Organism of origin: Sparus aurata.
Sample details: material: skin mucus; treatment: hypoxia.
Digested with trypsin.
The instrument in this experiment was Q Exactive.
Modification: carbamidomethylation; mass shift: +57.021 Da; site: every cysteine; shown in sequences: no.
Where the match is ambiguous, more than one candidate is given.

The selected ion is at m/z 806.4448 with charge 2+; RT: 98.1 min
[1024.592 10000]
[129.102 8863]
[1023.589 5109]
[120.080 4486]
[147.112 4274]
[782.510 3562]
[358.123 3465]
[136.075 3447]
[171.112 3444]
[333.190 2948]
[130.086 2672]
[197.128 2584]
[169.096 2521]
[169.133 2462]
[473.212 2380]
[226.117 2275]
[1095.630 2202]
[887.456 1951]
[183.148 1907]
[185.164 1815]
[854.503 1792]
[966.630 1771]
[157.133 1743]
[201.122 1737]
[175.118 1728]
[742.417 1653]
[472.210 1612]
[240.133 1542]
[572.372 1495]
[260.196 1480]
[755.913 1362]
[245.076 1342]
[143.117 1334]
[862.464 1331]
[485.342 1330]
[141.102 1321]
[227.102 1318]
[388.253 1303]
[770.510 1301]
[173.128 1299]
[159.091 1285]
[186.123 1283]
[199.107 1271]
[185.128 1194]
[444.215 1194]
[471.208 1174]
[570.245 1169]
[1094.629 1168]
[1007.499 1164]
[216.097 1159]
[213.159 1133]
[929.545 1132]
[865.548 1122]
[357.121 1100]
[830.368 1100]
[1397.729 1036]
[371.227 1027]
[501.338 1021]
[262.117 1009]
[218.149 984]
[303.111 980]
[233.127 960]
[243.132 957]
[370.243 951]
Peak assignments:
147.112 y1 +K
260.196 y2 +L
388.253 y3 +Q
501.338 y4 +I
572.372 y5 +A
782.510 y7 +PI
929.545 y8 +M[Oxidation]
755.913 y13++
199.107 b2 +TP
570.245 b5 +QNE
830.368 b7 +LM[Oxidation]
129.102 y1-H2O
130.086 y1-NH3
370.243 y3-H2O
371.227 y3-NH3
865.548 y8-CH4SO
171.112 a2
Top hit: TPQNELM[Oxidation]PIAIQLK
Confidence: toss-up
Close rivals: TPQDQLM[Oxidation]PIAIQLK, toss-up
The fragments do not clearly separate these candidates.